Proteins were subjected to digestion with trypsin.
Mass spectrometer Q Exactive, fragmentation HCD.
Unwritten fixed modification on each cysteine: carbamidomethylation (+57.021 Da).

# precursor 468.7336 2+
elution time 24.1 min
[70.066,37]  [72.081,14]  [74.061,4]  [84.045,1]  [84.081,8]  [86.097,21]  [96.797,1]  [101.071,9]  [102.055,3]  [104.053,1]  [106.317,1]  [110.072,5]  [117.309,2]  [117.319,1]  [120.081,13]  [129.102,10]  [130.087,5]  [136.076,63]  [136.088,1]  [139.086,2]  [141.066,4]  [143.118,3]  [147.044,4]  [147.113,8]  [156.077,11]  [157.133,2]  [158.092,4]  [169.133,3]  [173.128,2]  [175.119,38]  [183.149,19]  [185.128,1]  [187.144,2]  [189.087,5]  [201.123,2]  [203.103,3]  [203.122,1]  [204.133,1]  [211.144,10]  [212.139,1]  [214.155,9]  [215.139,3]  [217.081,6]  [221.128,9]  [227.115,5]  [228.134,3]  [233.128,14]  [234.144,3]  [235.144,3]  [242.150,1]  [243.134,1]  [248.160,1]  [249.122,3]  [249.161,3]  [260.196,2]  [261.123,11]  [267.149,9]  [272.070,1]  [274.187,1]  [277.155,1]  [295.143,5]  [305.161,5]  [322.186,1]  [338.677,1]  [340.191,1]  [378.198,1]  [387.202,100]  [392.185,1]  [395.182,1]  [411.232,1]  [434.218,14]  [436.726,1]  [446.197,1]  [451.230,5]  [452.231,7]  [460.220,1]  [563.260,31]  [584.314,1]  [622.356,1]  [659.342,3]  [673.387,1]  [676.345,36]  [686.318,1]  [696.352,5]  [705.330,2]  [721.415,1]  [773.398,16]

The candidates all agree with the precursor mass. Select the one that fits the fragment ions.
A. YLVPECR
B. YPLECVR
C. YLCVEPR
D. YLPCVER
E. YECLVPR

B.

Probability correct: 0.99
Fragment matches:
175.119 y1
274.187 y2
434.218 y3
563.260 y4
676.345 y5
338.677 y5 2+
773.398 y6
387.202 y6 2+
261.123 b2
158.092 y1-NH3
378.198 y6-H2O 2+
233.128 a2
460.220 prec-NH3 2+
183.149 int(PL-CO)
211.144 int(PL)
215.139 int(LE-CO)
243.134 int(LE)
70.066 imm. P
72.081 imm. V
84.045 imm. E-H2O
86.097 imm. L/I
102.055 imm. E
136.076 imm. Y